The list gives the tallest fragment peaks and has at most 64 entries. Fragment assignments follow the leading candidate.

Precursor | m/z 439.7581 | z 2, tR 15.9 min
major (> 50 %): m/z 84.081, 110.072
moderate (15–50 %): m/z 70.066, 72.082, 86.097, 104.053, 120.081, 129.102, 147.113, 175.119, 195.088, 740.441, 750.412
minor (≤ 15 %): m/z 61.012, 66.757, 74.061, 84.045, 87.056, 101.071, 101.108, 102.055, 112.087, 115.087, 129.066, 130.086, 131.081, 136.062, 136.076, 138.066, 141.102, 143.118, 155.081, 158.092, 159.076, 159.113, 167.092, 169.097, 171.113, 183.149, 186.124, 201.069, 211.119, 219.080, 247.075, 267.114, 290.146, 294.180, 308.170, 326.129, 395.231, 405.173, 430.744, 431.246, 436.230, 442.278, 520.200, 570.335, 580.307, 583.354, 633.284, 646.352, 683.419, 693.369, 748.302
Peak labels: 147.11: y1, 294.18: y2, 395.23: y3, 580.31: y5, 750.41: y7, 186.12: b2, 129.10: y1-H2O, 130.09: y1-NH3, 169.10: b2-NH3, 101.11: a1, 431.25: prec-NH3²⁺, 74.06: imm T, 84.08: imm K-NH3, 86.10: imm L/I, 87.06: imm N, 120.08: imm F
Potential peptides:
- KGLANTFK (confidence 99%)
Mods: none
Elemental formula: C40H67N11O11
Theoretical neutral mass: 877.5022 Da
Mass error: -0.6 ppm
Matched intensity: 37%
Source protein: histidine kinase (MXAN_0712, Q1DEE3)
Taxon: Myxococcus xanthus
Precursor neutral mass: 877.502 Da

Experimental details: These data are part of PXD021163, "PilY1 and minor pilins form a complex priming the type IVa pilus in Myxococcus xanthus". The sample under study is from Myxococcus xanthus DK 1622. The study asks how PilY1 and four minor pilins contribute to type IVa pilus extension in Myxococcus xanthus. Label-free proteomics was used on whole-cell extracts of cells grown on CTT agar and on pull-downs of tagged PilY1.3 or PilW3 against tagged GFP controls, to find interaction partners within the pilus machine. Recorded for this sample: strain: DK1622 derivative. Digest: trypsin. Data acquired on Q Exactive.